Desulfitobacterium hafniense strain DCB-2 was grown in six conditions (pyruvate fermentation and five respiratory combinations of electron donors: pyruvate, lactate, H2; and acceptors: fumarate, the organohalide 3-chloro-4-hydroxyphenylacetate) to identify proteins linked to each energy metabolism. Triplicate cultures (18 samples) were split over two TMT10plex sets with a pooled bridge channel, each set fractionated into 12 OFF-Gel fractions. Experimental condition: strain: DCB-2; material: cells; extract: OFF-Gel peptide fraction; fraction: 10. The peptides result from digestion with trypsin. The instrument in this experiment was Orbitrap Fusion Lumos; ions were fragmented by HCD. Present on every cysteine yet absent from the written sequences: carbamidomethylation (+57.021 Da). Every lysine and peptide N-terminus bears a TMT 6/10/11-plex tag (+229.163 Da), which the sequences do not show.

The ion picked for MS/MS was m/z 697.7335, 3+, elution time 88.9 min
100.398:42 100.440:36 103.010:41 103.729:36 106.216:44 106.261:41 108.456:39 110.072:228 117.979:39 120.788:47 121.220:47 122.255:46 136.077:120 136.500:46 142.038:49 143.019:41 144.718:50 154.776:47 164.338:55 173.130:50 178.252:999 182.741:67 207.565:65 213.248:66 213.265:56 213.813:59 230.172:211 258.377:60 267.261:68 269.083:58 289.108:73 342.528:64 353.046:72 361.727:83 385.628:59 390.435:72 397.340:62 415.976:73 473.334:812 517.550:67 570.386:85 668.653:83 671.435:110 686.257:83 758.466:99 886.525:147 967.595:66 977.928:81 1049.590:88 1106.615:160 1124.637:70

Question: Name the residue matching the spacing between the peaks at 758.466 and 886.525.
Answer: The gap comes to 128.059. The residue that fits is glutamine (Q), residue mass 128.059.

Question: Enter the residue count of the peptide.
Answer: Its length is 14 residues.

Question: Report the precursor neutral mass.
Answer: 2090.179 Da, obtained as 3 × (m/z − 1.00728).

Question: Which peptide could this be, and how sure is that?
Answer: LINTSQYGVEFHPK
Estimated probability: 0.99

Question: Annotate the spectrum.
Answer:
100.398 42 ?
100.440 36 ?
103.010 41 ?
103.729 36 ?
106.216 44 ?
106.261 41 ?
108.456 39 ?
110.072 228 immonium H
117.979 39 ?
120.788 47 ?
121.220 47 ?
122.255 46 ?
136.077 120 immonium Y
136.500 46 ?
142.038 49 ?
143.019 41 ?
144.718 50 ?
154.776 47 ?
164.338 55 ?
173.130 50 ?
178.252 999 ?
182.741 67 ?
207.565 65 ?
213.248 66 ?
213.265 56 ?
213.813 59 ?
230.172 211 cleaved tag
258.377 60 ?
267.261 68 ?
269.083 58 ?
289.108 73 ?
342.528 64 ?
353.046 72 ?
361.727 83 ?
385.628 59 ?
390.435 72 ?
397.340 62 ?
415.976 73 ?
473.334 812 y2
517.550 67 ?
570.386 85 b3
668.653 83 ?
671.435 110 b4
686.257 83 ?
758.466 99 b5
886.525 147 b6
967.595 66 ?
977.928 81 ?
1049.590 88 b7
1106.615 160 b8
1124.637 70 ?

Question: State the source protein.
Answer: FAD dependent oxidoreductase (Dhaf_0834, B8FX11), residues 297 to 310.

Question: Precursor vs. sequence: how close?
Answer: Expected m/z 697.7261; deviation +10.5 ppm.